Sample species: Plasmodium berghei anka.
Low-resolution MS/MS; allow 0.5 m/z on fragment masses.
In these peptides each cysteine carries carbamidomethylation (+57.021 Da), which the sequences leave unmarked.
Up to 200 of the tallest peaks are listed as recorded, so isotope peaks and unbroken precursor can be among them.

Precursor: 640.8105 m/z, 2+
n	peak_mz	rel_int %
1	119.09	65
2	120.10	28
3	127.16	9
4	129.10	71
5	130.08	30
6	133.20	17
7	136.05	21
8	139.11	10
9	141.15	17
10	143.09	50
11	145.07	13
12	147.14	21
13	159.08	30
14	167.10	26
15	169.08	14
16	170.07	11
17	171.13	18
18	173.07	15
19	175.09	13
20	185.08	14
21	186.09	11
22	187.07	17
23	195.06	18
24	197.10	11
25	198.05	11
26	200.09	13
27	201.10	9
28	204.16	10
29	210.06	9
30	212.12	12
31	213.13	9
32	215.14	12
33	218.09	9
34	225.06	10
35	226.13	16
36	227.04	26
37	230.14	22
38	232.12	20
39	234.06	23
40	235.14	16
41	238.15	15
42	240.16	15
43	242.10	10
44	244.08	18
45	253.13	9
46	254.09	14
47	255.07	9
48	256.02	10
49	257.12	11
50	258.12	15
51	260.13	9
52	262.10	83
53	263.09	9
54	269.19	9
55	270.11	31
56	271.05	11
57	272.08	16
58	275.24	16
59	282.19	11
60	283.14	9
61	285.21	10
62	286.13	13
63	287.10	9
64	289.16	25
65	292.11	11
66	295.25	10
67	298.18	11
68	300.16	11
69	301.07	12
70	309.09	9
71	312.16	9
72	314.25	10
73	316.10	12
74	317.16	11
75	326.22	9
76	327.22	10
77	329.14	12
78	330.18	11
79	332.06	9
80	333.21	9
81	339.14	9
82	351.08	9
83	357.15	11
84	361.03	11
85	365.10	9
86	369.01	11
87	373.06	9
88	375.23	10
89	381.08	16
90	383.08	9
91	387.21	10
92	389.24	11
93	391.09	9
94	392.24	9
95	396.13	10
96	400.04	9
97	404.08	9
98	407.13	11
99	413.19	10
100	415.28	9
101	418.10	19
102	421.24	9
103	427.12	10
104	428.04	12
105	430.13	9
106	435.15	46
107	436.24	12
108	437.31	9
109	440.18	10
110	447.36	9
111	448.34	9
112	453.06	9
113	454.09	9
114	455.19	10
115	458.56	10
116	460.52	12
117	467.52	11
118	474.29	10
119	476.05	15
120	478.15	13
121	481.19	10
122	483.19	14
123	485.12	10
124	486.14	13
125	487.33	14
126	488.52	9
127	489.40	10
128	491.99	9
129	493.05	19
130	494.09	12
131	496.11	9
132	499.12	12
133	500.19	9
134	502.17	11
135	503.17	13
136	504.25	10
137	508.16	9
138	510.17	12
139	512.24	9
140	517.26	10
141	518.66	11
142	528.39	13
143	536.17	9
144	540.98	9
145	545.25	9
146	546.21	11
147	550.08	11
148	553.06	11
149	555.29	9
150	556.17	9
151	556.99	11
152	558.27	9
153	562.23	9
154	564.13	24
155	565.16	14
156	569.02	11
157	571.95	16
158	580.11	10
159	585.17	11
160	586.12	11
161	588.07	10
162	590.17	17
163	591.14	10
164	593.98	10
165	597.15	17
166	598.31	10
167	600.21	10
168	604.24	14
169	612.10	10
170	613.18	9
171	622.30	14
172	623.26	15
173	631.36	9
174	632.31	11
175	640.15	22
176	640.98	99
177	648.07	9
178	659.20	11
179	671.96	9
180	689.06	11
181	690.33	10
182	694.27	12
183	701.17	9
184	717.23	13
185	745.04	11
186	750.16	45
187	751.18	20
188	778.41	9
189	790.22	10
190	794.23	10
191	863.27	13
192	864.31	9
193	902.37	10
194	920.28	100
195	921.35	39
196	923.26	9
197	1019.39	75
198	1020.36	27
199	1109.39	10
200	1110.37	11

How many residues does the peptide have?
The peptide has 10 residues.

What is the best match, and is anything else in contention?
* TCVGIWECKK [secure]

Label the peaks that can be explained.
920.28 = y7, 262.10 = b2, 1019.39 = y8, 129.10 = y1-H2O, 435.15 = y3, 750.16 = y5, 921.35 = y7 isotope, 159.08 = immonium W, 1020.36 = y8 isotope, 564.13 = y4, 234.06 = a2, 751.18 = y5 isotope, 418.10 = b4, 863.27 = y6, 717.23 = b6, 436.24 = y3 isotope, 361.03 = b3, 400.04 = b4-H2O, 864.31 = y6 isotope

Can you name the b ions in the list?
b2, b3, b4 and b6.